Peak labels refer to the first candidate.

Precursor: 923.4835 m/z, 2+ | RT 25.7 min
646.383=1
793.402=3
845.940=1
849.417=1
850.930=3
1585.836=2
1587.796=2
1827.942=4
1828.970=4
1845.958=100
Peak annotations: 646.383 is y5; 793.402 is y13^2+; 1845.958 is parent
Likeliest peptide: FIC[Carbamidomethyl]GTQDIHKELEKK
Probability: 60%
Neutral mass: 1844.952 Da

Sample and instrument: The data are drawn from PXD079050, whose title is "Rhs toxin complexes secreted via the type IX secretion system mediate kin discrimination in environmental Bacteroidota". The sample was prepared from Chryseobacterium nematophagum. Experimental condition: material: culture supernatant (secreted proteins); time: overnight culture; extract: TCA precipitation. The protein sample was treated with trypsin for digestion. The instrument used was timsTOF HT.